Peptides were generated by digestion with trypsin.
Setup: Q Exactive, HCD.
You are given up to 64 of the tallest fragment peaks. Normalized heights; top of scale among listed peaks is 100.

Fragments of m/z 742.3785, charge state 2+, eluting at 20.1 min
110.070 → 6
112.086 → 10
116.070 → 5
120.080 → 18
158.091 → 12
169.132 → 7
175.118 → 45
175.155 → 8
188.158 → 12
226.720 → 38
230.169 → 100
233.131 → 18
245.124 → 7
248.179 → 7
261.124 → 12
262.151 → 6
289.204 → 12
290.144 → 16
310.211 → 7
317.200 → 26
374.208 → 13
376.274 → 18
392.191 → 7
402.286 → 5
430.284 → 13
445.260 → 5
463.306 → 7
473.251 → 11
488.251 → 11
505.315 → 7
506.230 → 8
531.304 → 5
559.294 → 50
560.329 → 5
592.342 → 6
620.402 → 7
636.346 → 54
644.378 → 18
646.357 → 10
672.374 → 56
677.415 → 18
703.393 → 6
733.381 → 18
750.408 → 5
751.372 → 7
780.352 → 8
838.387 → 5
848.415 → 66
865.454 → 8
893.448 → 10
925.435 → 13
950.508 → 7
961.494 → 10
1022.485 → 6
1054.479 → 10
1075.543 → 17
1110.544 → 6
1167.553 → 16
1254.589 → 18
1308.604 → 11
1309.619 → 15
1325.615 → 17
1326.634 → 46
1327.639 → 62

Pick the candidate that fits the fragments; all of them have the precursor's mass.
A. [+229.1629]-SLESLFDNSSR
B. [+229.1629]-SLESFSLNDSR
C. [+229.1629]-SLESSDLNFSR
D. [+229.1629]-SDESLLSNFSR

C
Tally of matched b and y ions: 10 for A, 10 for B, 16 for C and 7 for D.

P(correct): 99%
Annotated peaks:
y1	175.118
y2	262.151
y5	636.346
y6	751.372
y7	838.387
y8	925.435
y9	1054.479
y10	1167.553
b1	317.200
b2	430.284
b4	646.357
b5	733.381
b6	848.415
b7	961.494
b8	1075.543
b10	1309.619
y1-NH3	158.091
y2-NH3	245.124
y3-NH3	392.191
y4-NH3	506.230
a1	289.204
a2	402.286
imm(R-NH3)	112.086
imm(F)	120.080
tag ion	230.169
Apparently also in the isolation window: [+229.1629]-NEFC[+57.0215]LESK[+229.1629]/2 at m/z 742.89, with y1 376.274, y2 463.306, b2 473.251, y3 592.342, b4 780.352, y5 865.454, b6 1022.485